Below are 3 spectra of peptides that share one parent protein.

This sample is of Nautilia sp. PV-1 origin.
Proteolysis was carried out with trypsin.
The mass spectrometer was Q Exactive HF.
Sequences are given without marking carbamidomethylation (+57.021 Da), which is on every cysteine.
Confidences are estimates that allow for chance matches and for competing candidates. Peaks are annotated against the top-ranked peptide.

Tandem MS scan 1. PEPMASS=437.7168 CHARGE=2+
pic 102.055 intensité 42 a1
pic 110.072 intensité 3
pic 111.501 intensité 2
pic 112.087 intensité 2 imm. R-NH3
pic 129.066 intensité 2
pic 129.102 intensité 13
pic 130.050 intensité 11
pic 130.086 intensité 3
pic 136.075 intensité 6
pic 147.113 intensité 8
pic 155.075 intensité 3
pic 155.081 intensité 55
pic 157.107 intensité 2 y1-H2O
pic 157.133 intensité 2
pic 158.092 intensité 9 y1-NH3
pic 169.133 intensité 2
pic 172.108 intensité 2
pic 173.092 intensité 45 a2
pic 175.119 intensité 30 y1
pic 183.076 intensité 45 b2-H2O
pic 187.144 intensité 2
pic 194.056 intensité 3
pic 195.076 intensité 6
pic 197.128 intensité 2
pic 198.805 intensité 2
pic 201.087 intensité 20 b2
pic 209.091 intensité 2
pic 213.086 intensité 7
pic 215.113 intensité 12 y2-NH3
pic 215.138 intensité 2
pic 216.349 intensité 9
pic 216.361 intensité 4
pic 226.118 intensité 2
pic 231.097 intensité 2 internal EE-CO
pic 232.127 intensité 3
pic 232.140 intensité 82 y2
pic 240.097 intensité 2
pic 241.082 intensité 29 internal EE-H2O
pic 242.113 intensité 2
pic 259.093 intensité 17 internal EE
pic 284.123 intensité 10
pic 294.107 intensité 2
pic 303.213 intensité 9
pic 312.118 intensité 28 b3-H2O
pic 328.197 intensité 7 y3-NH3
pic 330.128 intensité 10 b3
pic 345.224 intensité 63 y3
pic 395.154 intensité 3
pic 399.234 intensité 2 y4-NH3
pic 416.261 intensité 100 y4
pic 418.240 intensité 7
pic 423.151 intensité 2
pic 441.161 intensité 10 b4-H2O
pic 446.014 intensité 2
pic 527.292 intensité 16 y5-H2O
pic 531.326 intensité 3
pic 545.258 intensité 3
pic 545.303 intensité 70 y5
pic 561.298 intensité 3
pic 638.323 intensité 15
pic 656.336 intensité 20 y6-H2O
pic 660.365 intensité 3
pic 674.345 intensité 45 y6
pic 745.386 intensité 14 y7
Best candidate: EAEEALGR - almost certain

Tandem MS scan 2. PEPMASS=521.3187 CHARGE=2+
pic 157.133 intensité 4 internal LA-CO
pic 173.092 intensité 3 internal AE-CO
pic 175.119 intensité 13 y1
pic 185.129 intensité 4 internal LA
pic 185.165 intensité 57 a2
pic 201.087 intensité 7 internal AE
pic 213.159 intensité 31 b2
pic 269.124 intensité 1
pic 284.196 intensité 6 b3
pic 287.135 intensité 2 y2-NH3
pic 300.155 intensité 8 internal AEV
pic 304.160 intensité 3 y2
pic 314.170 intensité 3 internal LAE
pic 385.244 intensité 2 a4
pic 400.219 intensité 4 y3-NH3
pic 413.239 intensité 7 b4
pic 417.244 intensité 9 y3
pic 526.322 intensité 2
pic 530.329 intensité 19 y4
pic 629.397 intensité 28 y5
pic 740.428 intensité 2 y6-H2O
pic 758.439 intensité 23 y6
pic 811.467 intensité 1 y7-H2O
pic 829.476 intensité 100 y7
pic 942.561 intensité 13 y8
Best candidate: VLAEVLLER - almost certain

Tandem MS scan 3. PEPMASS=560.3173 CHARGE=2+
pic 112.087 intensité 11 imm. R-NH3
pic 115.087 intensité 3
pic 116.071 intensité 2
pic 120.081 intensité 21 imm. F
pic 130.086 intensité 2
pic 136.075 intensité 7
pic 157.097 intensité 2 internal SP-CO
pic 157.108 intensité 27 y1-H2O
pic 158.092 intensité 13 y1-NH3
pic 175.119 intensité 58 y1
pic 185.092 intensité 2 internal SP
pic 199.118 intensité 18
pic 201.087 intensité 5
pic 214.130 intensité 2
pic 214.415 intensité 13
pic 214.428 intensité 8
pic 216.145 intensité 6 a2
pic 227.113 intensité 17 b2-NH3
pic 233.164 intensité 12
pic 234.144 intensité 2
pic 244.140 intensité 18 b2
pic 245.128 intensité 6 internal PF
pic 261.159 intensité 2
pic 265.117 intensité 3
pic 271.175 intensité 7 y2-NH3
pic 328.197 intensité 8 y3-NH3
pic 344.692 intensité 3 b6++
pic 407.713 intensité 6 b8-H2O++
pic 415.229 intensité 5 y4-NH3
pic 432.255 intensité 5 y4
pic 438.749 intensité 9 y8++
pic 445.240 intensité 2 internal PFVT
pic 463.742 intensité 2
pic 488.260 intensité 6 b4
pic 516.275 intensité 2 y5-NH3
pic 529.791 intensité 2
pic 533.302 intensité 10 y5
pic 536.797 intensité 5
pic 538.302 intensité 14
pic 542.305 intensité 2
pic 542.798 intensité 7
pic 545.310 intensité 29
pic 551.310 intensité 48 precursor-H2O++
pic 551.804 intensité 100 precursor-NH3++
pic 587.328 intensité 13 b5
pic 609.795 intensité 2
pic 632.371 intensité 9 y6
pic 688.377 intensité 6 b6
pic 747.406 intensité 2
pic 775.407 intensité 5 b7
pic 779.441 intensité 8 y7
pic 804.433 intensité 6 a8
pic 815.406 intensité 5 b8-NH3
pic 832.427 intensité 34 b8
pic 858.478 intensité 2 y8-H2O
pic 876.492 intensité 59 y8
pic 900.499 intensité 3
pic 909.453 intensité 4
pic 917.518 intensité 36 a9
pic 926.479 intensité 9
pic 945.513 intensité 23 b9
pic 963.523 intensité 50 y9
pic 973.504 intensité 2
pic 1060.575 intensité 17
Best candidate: RSPFVTSGIR - almost certain

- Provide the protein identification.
  Serine hydroxymethyltransferase (glyA, B9L9J3, Nautilia profundicola).

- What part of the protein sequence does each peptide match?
  VLAEVLLER (291-299), EAEEALGR (326-333), RSPFVTSGIR (348-357).

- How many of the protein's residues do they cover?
  Sequence coverage: 27/415 residues, 7%.